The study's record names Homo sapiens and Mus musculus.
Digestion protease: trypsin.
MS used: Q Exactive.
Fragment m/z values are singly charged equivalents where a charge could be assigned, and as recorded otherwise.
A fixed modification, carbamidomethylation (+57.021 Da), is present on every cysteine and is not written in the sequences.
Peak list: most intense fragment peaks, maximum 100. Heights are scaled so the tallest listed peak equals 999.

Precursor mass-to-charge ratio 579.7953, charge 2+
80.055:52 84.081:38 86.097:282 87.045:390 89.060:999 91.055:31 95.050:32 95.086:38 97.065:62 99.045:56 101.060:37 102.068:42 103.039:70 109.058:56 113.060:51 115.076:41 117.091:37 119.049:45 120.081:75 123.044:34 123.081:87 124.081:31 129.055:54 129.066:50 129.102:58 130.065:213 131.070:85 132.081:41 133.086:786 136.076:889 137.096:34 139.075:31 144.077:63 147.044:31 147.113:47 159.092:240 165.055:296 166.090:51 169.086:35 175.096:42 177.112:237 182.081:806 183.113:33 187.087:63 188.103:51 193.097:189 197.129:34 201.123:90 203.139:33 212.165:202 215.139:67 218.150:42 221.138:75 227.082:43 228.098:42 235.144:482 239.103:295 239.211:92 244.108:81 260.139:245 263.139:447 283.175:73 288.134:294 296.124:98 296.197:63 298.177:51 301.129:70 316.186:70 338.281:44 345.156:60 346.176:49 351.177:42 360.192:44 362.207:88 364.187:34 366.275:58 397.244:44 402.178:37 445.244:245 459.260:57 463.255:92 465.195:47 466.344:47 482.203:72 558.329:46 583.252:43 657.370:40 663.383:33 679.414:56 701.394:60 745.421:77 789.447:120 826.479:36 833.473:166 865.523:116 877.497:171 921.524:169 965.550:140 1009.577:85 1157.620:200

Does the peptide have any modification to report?
No modifications to list.

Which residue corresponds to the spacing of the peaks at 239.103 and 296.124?
gap=57.021; residue=glycine (G); residue mass=57.021

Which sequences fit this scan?
YVVTITWGGY
Probability: 99%

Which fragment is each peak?
86.097 = imm. L/I; 136.076 = imm. Y; 159.092 = imm. W; 182.081 = y1+; 235.144 = a2+; 239.103 = y2+; 263.139 = b2+; 296.124 = y3+; 298.177 = int TIT-H2O; 301.129 = int WGG; 316.186 = int TIT; 345.156 = int TWG; 362.207 = b3+; 402.178 = int TWGG; 445.244 = b4-H2O+; 463.255 = b4+; 482.203 = y4+; 558.329 = b5-H2O+; 583.252 = y5+

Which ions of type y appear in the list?
y1, y2, y3, y4 and y5.

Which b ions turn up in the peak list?
b2, b3 and b4.

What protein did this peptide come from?
Filamin-C (FLNC, Q14315, Homo sapiens), residues 545 to 554; it is shared, with other genes numbering 1.

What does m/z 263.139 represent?
m/z 263.139 is labelled b2+, which refers to the first 2 residues (YV), charge 1+.